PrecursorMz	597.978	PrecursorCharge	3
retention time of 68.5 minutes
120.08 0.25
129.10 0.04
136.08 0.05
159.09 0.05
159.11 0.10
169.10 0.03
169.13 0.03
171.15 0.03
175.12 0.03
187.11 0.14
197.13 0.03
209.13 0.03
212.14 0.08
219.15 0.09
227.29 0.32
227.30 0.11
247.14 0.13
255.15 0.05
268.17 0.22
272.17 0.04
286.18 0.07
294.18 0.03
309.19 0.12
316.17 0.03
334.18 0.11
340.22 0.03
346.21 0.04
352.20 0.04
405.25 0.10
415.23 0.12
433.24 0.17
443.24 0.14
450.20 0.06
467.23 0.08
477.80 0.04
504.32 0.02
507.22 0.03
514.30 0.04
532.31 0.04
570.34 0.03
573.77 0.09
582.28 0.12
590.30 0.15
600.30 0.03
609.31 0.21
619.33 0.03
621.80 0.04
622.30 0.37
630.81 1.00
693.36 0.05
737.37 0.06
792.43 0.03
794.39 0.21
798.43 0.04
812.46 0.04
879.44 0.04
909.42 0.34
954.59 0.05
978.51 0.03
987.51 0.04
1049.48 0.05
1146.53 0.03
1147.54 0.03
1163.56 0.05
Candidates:
* VSVFVPPR[Deamidated]DGFFGNPR | high, 90%
Molecular formula: C84H122N22O22 | Backbone bonds with an ion: 12 of 15 | Residues the ladder does not order: V1-S2, P7-R8, G13-N14
Peak annotations: 630.81 y11++; 622.30 y11-NH3++; 909.42 y8; 120.08 F immonium; 268.17 b3-H2O; 794.39 y7; 433.24 b4; 590.30 y5; 187.11 b2; 443.24 y4; 247.14 int. VF; 582.28 y10++; 415.23 b4-H2O; 334.18 int. SVF; 405.25 a4; 159.11 a2; 219.15 int. VF-CO; 573.77 y10-NH3++; 467.23 int. PPR[Deamidated]D; 286.18 b3; 737.37 y6; 255.15 y2-NH3; 1163.56 y10; 1049.48 y9-NH3; 352.20 int. PPR[Deamidated]; 621.80 y11-H2O++; 514.30 b5-H2O; 346.21 int. VFV; 532.31 b5; 272.17 y2; 1147.54 y10-NH3 isotope; 316.17 int. SVF-H2O; 294.18 int. VPP; 197.13 int. VP; 169.13 int. VP-CO; 1146.53 y10-NH3; 169.10 b2-H2O; 175.12 y1; 504.32 a5

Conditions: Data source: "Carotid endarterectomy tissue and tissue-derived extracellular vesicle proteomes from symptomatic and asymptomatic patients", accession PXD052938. Origin (species): Homo sapiens. For digestion, trypsin was used. Instrument: Orbitrap Exploris 480 (fragmentation by HCD).